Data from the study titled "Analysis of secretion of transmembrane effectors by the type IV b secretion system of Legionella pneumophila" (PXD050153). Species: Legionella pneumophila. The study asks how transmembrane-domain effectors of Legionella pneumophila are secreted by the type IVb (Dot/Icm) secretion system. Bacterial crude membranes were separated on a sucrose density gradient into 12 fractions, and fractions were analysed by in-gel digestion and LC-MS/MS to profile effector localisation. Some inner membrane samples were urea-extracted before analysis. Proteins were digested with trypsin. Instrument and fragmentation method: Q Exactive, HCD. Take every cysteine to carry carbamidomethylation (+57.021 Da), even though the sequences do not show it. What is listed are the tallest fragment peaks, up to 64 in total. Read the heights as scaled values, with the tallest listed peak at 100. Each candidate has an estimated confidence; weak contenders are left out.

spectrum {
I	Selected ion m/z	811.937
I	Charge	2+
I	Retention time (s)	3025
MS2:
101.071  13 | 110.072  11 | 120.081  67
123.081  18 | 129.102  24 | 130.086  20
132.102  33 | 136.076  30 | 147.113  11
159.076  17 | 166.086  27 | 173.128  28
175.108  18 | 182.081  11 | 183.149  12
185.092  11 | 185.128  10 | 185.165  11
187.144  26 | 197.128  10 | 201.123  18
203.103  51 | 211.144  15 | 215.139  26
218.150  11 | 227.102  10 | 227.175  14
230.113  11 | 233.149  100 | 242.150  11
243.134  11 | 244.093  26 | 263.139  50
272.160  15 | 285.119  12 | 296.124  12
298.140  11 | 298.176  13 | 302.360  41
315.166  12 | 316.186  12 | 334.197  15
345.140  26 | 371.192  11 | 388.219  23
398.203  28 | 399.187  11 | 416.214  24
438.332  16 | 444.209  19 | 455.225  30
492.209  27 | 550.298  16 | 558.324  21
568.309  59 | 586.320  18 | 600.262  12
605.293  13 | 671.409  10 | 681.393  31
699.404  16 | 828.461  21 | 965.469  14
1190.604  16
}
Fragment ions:
ion	m/z
y1	132.102
y2	233.149
y3	334.197
b5	416.214
b7	586.320
b8	699.404
b12	1190.604
y2-H2O	215.139
y3-H2O	316.186
b4-H2O	285.119
b5-H2O	398.203
b6-H2O	455.225
b7-H2O	568.309
b8-H2O	681.393
b9-H2O	828.461
a5	388.219
a7	558.324
a8	671.409
internal TGL	272.160
internal TQD	345.140
internal TQDV	444.209
internal FTQD	492.209
imm(Q)	101.071
imm(F)	120.081
Putative IDs:
- SGTGLGILFTQDVTTI (90%)
Mods: none
Chemical formula: C72H119N17O25
Monoisotopic mass: 1621.8563 Da
Share of listed intensity explained: 48%
Bonds covered: 7 of 15
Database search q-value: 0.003
Specificity: one end was not made by the enzyme
Order not shown by the fragments: S1-L5, G6-I7, F9-D12